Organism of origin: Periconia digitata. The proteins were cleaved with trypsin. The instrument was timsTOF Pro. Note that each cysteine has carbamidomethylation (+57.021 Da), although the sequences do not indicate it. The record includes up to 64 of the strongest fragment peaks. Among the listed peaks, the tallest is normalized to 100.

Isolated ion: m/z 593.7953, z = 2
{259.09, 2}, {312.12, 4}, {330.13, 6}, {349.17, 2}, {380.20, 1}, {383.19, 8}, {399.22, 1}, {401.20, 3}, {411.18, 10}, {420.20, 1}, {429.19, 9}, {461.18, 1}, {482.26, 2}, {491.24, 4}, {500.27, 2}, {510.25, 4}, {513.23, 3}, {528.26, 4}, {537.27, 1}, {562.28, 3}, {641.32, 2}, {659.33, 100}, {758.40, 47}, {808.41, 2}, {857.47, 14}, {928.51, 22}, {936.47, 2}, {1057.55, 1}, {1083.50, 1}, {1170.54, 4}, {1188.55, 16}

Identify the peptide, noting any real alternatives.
{"EEAVVPAAASDK": "very high, 99%"}

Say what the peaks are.
349.17 y3, 420.20 y4, 491.24 y5, 562.28 y6, 659.33 y7, 758.40 y8, 857.47 y9, 928.51 y10, 1057.55 y11, 259.09 b2, 330.13 b3, 429.19 b4, 528.26 b5, 641.32 y7-H2O, 312.12 b3-H2O, 411.18 b4-H2O, 510.25 b5-H2O, 401.20 a4, 500.27 a5, 399.22 int EAVV, 513.23 int PAAASD

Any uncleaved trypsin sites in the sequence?
No, none.

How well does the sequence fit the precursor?
Calculated m/z 593.8011 implies an error of -9.8 ppm.

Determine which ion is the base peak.
m/z 659.33 is assigned as y7, that is, the last 7 residues (PAAASDK), charge 1+.